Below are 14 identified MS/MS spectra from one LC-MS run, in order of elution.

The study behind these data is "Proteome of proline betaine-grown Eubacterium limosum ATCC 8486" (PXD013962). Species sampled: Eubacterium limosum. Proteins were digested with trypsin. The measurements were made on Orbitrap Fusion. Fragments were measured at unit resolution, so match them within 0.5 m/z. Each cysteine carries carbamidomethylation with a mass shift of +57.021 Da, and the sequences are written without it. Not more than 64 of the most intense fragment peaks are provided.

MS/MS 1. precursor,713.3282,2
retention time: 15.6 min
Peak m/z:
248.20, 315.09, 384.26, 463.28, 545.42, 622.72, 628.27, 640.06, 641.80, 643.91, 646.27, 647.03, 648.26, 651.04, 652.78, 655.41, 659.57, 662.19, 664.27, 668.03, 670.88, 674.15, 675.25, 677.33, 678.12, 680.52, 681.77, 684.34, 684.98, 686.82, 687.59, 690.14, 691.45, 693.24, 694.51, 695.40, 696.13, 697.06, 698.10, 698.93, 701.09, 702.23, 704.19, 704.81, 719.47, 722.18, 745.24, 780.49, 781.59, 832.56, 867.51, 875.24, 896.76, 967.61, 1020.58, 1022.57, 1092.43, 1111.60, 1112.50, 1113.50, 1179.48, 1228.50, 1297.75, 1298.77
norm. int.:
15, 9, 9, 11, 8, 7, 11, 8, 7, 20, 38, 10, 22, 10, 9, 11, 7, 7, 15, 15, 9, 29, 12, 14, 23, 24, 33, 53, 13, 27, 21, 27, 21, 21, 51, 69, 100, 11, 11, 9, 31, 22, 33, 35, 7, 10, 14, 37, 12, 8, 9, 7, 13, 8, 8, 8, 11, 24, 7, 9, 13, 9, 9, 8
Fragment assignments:
ion	m/z
b6+	646.27
y8+	780.49
p-H2O++	704.81
y11+	1111.60
y2+	248.20
y8+ isotope	781.59
b6-H2O+	628.27
y13+	1297.75
b3+	315.09
b4-H2O+	384.26
y13+ isotope	1298.77
b10+	1020.58
y11+ isotope	1112.50
Match: KADSEDGPGYASTK
ID confidence: 90%
Theoretical neutral mass: 1424.6420 Da
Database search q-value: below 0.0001
Order taken from the database: A2-D3, S4-D6, G7-Y10, A11-S12, T13-K14

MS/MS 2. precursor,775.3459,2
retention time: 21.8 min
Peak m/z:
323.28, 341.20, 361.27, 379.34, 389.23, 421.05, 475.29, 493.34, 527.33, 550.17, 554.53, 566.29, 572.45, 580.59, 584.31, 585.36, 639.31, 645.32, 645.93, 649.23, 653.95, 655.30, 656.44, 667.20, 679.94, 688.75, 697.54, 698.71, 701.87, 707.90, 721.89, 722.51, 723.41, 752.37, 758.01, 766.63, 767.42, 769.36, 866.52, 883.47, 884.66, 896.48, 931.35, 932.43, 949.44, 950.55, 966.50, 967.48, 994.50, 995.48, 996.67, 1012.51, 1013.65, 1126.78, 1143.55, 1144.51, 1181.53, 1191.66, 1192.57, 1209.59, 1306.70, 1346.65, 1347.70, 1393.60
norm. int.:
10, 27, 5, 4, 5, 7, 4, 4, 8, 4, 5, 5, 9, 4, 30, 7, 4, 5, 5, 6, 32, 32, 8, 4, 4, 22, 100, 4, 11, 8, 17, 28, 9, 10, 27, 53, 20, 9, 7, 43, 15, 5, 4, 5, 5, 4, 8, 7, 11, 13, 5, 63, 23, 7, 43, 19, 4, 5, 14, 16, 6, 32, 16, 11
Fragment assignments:
ion	m/z
y12++	697.54
y9+	1012.51
p-H2O++	766.63
y10+	1143.55
y8+	883.47
y11++	653.95
b12+	1346.65
y6+	655.30
y5+	584.31
y3+	341.20
y9+ isotope	1013.65
y10+ isotope	1144.51
b12+ isotope	1347.70
b11+	1209.59
y8+ isotope	884.66
b11-NH3+	1192.57
y9-NH3+ or a10+	995.48
y12+	1393.60
y9-H2O+	994.50
y3-H2O+	323.28
y7-NH3+	752.37
y10++	572.45
y7+	769.36
b9+	966.50
y4+	527.33
y6+ isotope	656.44
y8-NH3+	866.52
y5+ isotope	585.36
y11+	1306.70
b6-H2O+	649.23
y5-H2O+	566.29
b9-NH3+	949.44
b11-H2O+	1191.66
b4-H2O+	389.23
b6+	667.20
a6+	639.31
a11+	1181.53
a4+	379.34
Match: GVSYMENNAGWHGK
ID confidence: 99%
Theoretical neutral mass: 1548.6780 Da
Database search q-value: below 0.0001
Order taken from the database: G1-V2, G13-K14

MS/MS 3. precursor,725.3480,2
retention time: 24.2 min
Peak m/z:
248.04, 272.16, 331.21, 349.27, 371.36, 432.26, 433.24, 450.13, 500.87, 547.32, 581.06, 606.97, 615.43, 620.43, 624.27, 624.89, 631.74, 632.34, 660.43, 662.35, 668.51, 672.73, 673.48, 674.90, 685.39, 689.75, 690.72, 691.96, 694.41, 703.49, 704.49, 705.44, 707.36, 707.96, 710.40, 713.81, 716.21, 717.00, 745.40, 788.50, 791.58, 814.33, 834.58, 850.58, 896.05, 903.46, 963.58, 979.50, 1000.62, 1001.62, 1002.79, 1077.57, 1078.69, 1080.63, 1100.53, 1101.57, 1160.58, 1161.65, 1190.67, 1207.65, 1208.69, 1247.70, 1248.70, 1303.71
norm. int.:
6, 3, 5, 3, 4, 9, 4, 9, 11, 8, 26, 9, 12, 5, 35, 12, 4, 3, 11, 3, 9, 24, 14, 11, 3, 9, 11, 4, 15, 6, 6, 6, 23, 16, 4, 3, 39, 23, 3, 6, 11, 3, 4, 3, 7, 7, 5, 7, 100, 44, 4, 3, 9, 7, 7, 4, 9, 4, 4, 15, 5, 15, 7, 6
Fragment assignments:
ion	m/z
y9+	1000.62
y9+ isotope	1001.62
p-H2O++	716.21
y11++	624.27
y10++	581.06
y11+	1247.70
y11-H2O++	615.43
y6+	660.43
y9++	500.87
y12++	674.90
b4-H2O+	432.26
b4+	450.13
y10+	1160.58
y5+ or b5+	547.32
y11+ isotope	1248.70
b12+	1303.71
y7+	788.50
y3+	331.21
y10+ isotope	1161.65
b11+	1190.67
b3-H2O+	272.16
b6+	662.35
Match: TTSCPDQLSEALK
ID confidence: 99%
Theoretical neutral mass: 1448.6817 Da
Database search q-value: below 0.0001
Order taken from the database: P5-D6, L8-E10

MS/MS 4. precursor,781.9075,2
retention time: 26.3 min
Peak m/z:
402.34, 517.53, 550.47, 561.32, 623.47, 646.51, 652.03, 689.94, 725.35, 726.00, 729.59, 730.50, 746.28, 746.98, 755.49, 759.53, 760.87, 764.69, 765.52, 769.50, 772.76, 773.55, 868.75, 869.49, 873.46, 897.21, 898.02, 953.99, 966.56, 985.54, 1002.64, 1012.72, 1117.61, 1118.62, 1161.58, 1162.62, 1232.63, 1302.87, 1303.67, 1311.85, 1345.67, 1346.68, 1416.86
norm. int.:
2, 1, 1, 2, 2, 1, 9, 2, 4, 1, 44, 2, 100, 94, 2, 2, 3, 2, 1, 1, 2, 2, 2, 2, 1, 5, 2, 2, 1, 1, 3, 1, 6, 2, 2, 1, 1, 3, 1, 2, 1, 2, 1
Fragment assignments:
ion	m/z
y12++	652.03
y10+	1117.61
y13++	725.35
y9+	1002.64
y12+	1302.87
y4+	402.34
y10+ isotope	1118.62
b10+	1161.58
b10+ isotope	1162.62
b11+	1232.63
Match: IFGKDENLEDAIAK
ID confidence: 90%
Theoretical neutral mass: 1561.7988 Da
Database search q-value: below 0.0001
Order taken from the database: G3-K4, E6-D10, I12-K14

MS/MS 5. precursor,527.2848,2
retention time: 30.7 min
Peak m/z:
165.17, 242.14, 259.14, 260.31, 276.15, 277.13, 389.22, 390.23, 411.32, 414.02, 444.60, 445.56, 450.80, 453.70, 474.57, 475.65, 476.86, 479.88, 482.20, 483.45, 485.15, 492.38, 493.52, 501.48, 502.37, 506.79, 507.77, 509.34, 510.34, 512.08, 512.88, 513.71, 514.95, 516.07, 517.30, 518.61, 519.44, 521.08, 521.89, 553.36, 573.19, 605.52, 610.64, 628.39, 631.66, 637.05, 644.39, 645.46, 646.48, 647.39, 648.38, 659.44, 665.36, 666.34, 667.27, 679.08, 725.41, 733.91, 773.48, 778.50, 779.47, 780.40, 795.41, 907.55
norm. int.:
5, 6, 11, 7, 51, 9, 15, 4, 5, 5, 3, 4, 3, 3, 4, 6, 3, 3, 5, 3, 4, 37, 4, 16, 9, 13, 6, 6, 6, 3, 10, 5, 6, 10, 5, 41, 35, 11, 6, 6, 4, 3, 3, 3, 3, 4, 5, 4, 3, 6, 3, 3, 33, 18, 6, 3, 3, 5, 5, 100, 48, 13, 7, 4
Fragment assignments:
ion	m/z
y6+	778.50
y2+ or b2+	276.15
y6+ isotope	779.47
p-H2O++	518.61
y5+	665.36
y5+ isotope	666.34
y3+ or b3+	389.22
b2-NH3+ or y2-NH3+	259.14
b7+	907.55
Match: FQIFEIEK
ID confidence: 95%
Theoretical neutral mass: 1052.5542 Da
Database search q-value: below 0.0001
Order taken from the database: F1-Q2, F4-E7

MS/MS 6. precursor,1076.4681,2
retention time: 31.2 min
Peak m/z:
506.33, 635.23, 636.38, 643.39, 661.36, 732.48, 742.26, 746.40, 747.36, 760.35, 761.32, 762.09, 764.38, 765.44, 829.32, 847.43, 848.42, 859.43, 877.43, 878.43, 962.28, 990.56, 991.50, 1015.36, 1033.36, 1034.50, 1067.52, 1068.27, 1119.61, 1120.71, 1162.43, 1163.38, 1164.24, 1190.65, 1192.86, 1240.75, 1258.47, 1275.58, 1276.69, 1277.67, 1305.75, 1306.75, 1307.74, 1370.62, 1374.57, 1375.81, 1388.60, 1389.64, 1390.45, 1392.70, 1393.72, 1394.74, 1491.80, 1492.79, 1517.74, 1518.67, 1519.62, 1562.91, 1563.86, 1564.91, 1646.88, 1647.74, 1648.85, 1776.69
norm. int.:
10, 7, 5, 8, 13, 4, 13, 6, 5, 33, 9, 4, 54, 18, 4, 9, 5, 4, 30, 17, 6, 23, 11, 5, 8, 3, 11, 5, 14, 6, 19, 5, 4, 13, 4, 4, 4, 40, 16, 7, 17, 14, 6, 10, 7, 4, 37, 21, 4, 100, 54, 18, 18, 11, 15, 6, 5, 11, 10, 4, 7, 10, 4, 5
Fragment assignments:
ion	m/z
y12+	1392.70
y12+ isotope	1393.72
y6+	764.38
b12+	1275.58
b13+	1388.60
b7+	760.35
y7+	877.43
y8+	990.56
b13+ isotope	1389.64
b11+	1162.43
y13+	1491.80
y6+ isotope	765.44
y7+ isotope	878.43
y11+	1305.75
b12+ isotope	1276.69
b14+	1517.74
y11+ isotope	1306.75
y9+	1119.61
b7-H2O+	742.26
y10+	1190.65
b6+	661.36
p-H2O++	1067.52
y13+ isotope	1492.79
y8+ isotope	991.50
y14+	1562.91
y4+	506.33
b13-H2O+	1370.62
y14+ isotope	1563.86
b7+ isotope	761.32
b8+	847.43
b6-H2O+	643.39
b10+	1033.36
b15+	1646.88
y5+	635.23
b14+ isotope	1518.67
b9+	962.28
y9+ isotope	1120.71
b11+ isotope	1163.38
b8+ isotope	848.42
b10-H2O+	1015.36
y7-H2O+	859.43
b8-H2O+	829.32
a7+	732.48
b10+ isotope	1034.50
Match: DTDEEAVSDAEIIEEEETK
ID confidence: 99%
Theoretical neutral mass: 2150.9227 Da
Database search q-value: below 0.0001
Order taken from the database: D1-E5, E16-K19

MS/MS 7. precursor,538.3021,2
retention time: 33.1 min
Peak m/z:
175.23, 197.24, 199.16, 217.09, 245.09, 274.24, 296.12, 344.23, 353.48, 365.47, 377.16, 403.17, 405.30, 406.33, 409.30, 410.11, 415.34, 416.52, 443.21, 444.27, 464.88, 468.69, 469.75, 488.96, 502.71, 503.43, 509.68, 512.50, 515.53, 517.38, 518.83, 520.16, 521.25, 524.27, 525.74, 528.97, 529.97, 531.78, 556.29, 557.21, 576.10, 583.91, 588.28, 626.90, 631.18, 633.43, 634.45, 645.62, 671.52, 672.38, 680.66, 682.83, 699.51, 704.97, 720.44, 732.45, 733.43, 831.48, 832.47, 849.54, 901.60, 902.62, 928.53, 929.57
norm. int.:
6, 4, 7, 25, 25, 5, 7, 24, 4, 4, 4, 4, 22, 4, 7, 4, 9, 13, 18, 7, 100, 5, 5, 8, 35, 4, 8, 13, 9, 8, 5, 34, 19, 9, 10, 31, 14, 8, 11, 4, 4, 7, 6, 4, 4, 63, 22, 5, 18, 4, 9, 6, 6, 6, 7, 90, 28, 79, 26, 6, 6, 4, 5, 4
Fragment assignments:
ion	m/z
y8++	464.88
y6+	732.45
y7+	831.48
y5+	633.43
y4+	520.16
p-H2O++	528.97
y6+ isotope	733.43
y7+ isotope	832.47
a2+	217.09
b2+	245.09
b3+	344.23
y3+	405.30
y5+ isotope	634.45
b4+	443.21
b6+	671.52
y7++	416.52
b5+	556.29
b4+ isotope	444.27
y1+	175.23
b8+	901.60
y2+	274.24
y8+	928.53
b8+ isotope	902.62
b5+ isotope	557.21
b6+ isotope	672.38
y3+ isotope	406.33
Match: FPVVLDMVR
ID confidence: 99%
Theoretical neutral mass: 1074.5896 Da
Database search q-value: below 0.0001
Order taken from the database: none

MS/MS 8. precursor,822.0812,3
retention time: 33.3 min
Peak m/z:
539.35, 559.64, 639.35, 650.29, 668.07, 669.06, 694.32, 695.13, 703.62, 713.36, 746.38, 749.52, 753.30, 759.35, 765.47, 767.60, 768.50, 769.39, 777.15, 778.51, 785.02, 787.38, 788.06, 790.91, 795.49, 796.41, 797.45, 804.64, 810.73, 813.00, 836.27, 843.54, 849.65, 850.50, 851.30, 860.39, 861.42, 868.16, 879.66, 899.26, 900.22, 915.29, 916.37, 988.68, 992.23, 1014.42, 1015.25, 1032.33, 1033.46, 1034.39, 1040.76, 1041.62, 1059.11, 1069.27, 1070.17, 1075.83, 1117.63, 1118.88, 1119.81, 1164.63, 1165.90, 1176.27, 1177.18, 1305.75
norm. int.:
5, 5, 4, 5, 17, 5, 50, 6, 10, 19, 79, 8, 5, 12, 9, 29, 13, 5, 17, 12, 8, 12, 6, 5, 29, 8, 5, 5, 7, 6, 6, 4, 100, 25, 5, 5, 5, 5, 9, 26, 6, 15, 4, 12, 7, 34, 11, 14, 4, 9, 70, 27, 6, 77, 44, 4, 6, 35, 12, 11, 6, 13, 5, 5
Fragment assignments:
ion	m/z
y16++	849.65
y21+++	746.38
y20++	1069.27
y19++	1040.76
y19+++	694.32
y21++	1118.88
b7+ or y15++	767.60
y17++	899.26
y20+++	713.36
y13++	668.07
y22++	1176.27
y14++	703.62
y18++	992.23
y11+	1117.63
b6-H2O+	650.29
y12++	639.35
Match: IDVGPWVYEAGCPVLAVDHAPAK
ID confidence: 99%
Theoretical neutral mass: 2463.2257 Da
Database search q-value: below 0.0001
Order taken from the database: Y8-E9, P13-K23

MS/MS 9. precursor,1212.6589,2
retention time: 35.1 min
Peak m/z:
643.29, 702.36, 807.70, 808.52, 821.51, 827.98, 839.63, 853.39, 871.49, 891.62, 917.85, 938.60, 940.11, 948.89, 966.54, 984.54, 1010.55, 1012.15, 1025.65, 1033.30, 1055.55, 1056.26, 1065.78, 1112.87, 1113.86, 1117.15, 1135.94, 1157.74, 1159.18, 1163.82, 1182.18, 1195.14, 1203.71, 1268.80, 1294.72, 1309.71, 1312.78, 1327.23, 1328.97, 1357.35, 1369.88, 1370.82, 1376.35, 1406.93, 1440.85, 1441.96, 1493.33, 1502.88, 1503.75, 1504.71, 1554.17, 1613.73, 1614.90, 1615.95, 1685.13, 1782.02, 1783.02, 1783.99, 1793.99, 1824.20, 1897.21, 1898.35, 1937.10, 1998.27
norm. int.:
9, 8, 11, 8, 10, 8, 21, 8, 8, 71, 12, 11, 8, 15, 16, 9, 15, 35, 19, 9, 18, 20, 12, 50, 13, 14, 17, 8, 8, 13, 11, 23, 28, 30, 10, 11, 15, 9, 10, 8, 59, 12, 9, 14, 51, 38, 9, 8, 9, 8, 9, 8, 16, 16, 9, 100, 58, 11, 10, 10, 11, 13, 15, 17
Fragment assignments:
ion	m/z
y17+	1782.02
y17++	891.62
y13+	1369.88
y17+ isotope	1783.02
y14+	1440.85
y21++ or y10+	1112.87
y14+ isotope	1441.96
y12+	1268.80
p-H2O++	1203.71
y7+	839.63
y20++	1056.26
y9+	1025.65
b10+	1055.55
y19+	1998.27
b9-H2O+	966.54
b19+	1937.10
b13+	1312.78
y18+ isotope	1898.35
y13+ isotope	1370.82
y8+	938.60
y18+	1897.21
b13-H2O+	1294.72
y7-H2O+	821.51
b6+	643.29
b9+	984.54
y16+	1685.13
b8+	871.49
y18-H2O++	940.11
y6+	702.36
Match: EAIITDPMLATGVSSVHTIDILK
ID confidence: 99%
Theoretical neutral mass: 2423.2982 Da
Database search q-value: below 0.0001
Order taken from the database: E1-I3, G12-V13, T18-I19, D20-K23

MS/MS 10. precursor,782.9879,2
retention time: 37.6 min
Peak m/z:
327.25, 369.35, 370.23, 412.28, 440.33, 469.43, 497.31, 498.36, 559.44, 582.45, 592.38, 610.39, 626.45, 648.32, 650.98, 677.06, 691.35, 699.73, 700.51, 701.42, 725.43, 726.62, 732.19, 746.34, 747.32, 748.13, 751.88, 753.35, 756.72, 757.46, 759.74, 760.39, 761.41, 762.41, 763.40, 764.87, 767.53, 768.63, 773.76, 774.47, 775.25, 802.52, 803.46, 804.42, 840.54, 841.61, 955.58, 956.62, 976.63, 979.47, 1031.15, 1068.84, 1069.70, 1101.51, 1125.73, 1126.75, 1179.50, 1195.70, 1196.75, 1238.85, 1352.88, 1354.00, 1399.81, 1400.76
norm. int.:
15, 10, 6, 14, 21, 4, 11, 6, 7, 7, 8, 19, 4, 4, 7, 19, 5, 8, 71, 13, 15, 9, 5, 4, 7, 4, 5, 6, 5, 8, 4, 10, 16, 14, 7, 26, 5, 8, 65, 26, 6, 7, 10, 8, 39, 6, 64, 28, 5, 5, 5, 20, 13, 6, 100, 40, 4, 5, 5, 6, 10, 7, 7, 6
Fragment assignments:
ion	m/z
y11+	1125.73
p-H2O++	773.76
y9+	955.58
y11+ isotope	1126.75
y8+	840.54
y9+ isotope	956.62
b5+	440.33
y10+	1068.84
y14++	677.06
b7+	610.39
b4+	327.25
b8+	725.43
a5+	412.28
y10+ isotope	1069.70
b6+	497.31
y14+	1352.88
b8+ isotope	726.62
b7-H2O+	592.38
a7+	582.45
y14+ isotope	1354.00
y5+	559.44
y8+ isotope	841.61
y12+	1238.85
y13++	648.32
Match: VIGGIGIDPALSLLVK
ID confidence: 99%
Theoretical neutral mass: 1563.9600 Da
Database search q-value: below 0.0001
Order taken from the database: V1-I2, P9-L11, S12-K16

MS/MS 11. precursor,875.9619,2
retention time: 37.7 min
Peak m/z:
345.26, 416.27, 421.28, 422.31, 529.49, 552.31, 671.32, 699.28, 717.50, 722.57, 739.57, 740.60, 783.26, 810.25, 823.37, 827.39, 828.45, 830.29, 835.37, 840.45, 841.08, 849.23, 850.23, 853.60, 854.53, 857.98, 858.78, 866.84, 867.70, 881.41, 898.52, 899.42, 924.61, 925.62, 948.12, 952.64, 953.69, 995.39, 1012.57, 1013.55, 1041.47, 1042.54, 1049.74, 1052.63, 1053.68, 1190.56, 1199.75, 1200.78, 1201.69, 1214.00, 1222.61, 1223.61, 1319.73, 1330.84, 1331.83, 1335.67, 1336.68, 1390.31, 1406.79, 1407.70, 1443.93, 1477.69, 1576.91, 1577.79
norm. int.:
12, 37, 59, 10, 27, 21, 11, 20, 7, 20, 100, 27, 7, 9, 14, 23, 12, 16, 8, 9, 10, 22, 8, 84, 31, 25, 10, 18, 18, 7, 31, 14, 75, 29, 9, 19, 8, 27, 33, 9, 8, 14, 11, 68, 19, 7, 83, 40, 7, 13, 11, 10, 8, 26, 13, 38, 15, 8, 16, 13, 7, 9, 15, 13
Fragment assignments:
ion	m/z
y7+	739.57
y8+	853.60
y11+	1199.75
y9+	924.61
y10+	1052.63
b3+	421.28
y11+ isotope	1200.78
b11+	1335.67
y4+	416.27
b8+	1012.57
y8+ isotope	854.53
b7+	898.52
y9+ isotope	925.62
y7+ isotope	740.60
b8-NH3+	995.39
y5+	529.49
y12+	1330.84
b6+	827.39
b4+	552.31
b5+	699.28
y13++ or y7-NH3+	722.57
y10+ isotope	1053.68
p-H2O++	866.84
b12+	1406.79
b14+	1576.91
b11+ isotope	1336.68
b7+ isotope	899.42
y12+ isotope	1331.83
b14+ isotope	1577.79
b12+ isotope	1407.70
y3+	345.26
b6+ isotope	828.45
a5+	671.32
b10+	1222.61
b3+ isotope	422.31
b10+ isotope	1223.61
b6-NH3+	810.25
b8+ isotope	1013.55
b13+	1477.69
b7-NH3+	881.41
y13+	1443.93
Match: CFLMFQANPIIAAVR
ID confidence: 99%
Theoretical neutral mass: 1749.9059 Da
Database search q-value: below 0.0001
Order taken from the database: C1-F2, P9-I10

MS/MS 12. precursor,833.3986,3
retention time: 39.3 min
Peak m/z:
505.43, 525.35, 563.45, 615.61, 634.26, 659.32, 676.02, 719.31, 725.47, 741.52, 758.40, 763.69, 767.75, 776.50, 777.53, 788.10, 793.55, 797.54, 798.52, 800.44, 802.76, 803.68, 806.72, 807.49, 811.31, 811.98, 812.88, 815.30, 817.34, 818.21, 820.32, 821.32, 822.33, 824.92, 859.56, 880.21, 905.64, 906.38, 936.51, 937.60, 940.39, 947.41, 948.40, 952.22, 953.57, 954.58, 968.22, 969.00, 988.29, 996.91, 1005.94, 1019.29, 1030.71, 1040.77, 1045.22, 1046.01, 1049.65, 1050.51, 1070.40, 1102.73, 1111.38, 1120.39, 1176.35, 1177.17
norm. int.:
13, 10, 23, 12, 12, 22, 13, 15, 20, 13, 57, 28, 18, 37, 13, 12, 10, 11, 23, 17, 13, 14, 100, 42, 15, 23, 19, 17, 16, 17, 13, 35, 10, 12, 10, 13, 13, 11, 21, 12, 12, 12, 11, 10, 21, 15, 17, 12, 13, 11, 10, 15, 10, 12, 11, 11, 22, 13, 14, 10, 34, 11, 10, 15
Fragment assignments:
ion	m/z
y15-H2O++ or y8-H2O+	758.40
y8+	776.50
b21++	1111.38
y5+	563.45
y10+	1049.65
y9+	936.51
b13++	725.47
y15++	767.75
y7+	719.31
b19++	1019.29
y20++	1070.40
b12++	676.02
y10+ isotope	1050.51
y8+ isotope	777.53
y9+ isotope	937.60
b8-H2O+	947.41
Match: EETETDLFGEQAVLCGGVTALMK
ID confidence: 99%
Theoretical neutral mass: 2497.1716 Da
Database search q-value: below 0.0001
Order taken from the database: E1-T3, E4-F8, G9-A12, G17-V18, A20-L21, M22-K23

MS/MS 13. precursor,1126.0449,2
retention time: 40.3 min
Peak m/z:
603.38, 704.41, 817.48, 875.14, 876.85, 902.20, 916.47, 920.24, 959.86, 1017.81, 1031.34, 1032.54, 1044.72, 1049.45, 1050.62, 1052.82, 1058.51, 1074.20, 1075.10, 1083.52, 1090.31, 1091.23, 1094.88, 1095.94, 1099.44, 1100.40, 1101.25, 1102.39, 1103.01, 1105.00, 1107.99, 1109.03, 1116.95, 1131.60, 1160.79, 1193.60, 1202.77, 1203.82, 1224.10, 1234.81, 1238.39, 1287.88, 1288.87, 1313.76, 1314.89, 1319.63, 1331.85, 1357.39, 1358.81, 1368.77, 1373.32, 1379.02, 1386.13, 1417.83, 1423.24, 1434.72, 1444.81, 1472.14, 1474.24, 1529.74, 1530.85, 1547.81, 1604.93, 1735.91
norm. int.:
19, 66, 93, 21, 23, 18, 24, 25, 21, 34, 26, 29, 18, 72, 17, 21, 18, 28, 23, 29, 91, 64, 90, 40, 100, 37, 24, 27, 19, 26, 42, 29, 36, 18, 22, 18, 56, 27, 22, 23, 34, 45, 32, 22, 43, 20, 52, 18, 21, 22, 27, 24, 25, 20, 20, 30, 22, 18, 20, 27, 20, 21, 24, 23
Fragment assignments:
ion	m/z
y7+	817.48
b9+	1049.45
y6+	704.41
y11+	1202.77
y12+	1331.85
p-H2O++	1116.95
y9+	1017.81
b13+	1434.72
b14-H2O+	1529.74
y11+ isotope	1203.82
b9-H2O+	1031.34
b8+	920.24
y14+	1604.93
y8+	916.47
y15+	1735.91
y12-H2O+	1313.76
y13+	1444.81
b14+	1547.81
b14-H2O+ isotope	1530.85
y5+	603.38
y10+	1131.60
b9+ isotope	1050.62
Match: DTVAEMCIEANTVLTDDILK
ID confidence: 99%
Theoretical neutral mass: 2250.0760 Da
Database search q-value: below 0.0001
Order taken from the database: D1-E5, D16-K20

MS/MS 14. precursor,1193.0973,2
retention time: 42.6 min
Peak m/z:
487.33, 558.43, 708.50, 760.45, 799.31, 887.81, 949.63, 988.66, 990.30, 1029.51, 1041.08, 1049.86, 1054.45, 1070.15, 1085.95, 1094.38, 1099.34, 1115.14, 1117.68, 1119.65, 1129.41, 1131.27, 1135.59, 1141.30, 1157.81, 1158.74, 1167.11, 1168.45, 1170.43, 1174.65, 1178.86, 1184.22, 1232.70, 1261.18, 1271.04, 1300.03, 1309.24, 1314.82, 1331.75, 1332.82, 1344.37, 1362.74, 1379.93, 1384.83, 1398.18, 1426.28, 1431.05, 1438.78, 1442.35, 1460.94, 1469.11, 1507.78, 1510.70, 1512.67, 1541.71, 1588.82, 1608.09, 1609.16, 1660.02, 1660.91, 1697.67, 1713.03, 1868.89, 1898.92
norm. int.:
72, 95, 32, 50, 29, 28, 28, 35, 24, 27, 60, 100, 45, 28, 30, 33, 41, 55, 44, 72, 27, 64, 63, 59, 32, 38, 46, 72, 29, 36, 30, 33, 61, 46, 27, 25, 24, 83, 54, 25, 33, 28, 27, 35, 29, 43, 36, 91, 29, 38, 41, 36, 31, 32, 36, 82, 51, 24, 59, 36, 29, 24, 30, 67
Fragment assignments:
ion	m/z
y20++	1049.86
y5+	558.43
y15+	1588.82
y10+	1119.65
y4+	487.33
b19+	1898.92
y11+	1232.70
y16+	1660.02
y12+	1331.75
y7+	760.45
y21++	1099.34
y13+	1460.94
y16+ isotope	1660.91
y9+	988.66
p-H2O++	1184.22
b7-H2O+	708.50
b14-H2O+	1379.93
y12+ isotope	1332.82
b17+	1713.03
Match: STVPDLLAGAEVLMDLSDAPNTR
ID confidence: 99%
Theoretical neutral mass: 2384.1893 Da
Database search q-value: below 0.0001
Order taken from the database: S1-T2, P4-L7, G9-A10, D15-L16, P20-R23